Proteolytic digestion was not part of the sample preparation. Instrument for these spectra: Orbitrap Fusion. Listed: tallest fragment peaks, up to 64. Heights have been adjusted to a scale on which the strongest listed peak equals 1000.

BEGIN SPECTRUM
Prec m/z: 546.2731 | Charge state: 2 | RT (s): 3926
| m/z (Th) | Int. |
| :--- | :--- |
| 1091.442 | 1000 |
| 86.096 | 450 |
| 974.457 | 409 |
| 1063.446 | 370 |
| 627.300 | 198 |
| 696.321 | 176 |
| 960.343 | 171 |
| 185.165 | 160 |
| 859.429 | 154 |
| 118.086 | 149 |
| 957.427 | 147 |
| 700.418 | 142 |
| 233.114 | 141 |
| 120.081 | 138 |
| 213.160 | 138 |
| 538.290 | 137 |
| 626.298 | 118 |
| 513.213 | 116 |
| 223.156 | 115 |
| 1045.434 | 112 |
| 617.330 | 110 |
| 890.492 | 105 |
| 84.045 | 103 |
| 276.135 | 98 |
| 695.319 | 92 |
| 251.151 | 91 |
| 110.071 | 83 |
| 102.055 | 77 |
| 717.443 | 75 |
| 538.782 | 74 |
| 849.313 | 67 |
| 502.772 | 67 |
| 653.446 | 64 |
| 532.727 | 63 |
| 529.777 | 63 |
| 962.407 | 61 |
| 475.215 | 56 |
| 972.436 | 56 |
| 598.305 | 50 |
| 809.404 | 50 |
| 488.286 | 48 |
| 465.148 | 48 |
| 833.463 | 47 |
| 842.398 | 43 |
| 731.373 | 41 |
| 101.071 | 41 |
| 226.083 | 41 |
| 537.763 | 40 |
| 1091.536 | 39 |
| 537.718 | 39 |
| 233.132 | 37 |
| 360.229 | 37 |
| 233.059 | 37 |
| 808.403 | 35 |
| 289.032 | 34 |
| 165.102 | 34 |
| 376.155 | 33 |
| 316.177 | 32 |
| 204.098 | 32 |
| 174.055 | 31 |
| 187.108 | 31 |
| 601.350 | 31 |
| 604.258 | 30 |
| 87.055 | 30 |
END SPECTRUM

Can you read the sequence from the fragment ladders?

A precursor at m/z 546.2731 with charge 2+ means a neutral mass of 1090.532 Da.

y ions: C-terminus first, starting mass water plus a proton (19.018):
y1 118.086: +99.068 = V
y2 233.114: +115.028 = D
y4 475.215: +242.101 = maybe N + Q; order not shown
y5 604.258: +129.043 = E
Mass difference, last y ion to MH+: 487.28 = residues left unassigned

b series, N-terminal residue first, counted from a proton (1.007):
b2 213.160: +212.153 = maybe L/I + V; order not shown
b3 360.229: +147.069 = F
b4 488.286: +128.057 = Q
b5 617.330: +129.044 = E
b6 731.373: +114.043 = N
b7 859.429: +128.056 = Q
b8 974.457: +115.028 = D
What is left from the last b ion to MH+ less water: 99.07 = V

The steps fix [gap 212.153]FQENQDV, where a mass stands for residues that they leave open.

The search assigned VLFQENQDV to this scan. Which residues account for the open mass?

212.153 = VL (calculated 212.152)
Total: 1090.529 Da calculated, 1090.532 Da from the precursor.

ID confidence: very strong
Fragment annotation:
  84.045 imm(E-H2O)
  86.096 imm(L/I)
  87.055 imm(N)
  101.071 imm(Q)
  102.055 imm(E)
  118.086 y1
  120.081 imm(F)
  185.165 a2
  213.160 b2
  233.114 y2
  360.229 b3
  475.215 y4
  488.286 b4
  537.763 prec-NH3++
  604.258 y5
  617.330 b5
  731.373 b6
  842.398 b7-NH3
  859.429 b7
  957.427 b8-NH3
  974.457 b8
  1091.536 prec